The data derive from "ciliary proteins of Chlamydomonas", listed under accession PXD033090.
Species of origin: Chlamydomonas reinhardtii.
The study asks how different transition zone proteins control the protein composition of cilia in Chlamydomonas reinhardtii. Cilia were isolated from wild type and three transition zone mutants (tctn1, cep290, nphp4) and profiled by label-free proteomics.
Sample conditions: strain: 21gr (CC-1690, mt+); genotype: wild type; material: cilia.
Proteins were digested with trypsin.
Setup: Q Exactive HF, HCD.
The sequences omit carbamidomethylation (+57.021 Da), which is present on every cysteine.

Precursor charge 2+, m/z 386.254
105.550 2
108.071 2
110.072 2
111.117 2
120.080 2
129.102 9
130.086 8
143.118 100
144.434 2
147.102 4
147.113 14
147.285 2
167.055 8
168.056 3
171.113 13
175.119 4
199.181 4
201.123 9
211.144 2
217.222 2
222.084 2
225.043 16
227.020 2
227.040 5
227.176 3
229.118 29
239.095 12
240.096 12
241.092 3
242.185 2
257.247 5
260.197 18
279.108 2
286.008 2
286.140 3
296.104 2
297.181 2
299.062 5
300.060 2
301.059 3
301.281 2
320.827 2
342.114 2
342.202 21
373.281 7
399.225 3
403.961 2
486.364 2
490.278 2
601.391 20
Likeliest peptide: GIDLLIK, 99%
Modifications: none
Monoisotopic mass: 770.4902 Da
Explained intensity: 69%
Bonds covered: 5 of 6
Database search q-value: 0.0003
Species: Chlamydomonas reinhardtii
Neutral mass: 770.493 Da
Order not fixed by the main ion series: G1-I2
Marked peaks: 129.102: y1-H2O | 130.086: y1-NH3 | 143.118: a2 | 147.113: y1 | 171.113: b2 | 199.181: int(LL-CO) | 201.123: int(ID-CO) | 227.176: int(LL) | 229.118: int(ID) | 242.185: y2-H2O | 260.197: y2 | 286.140: b3 | 342.202: int(IDL) | 373.281: y3 | 399.225: b4 | 486.364: y4 | 601.391: y5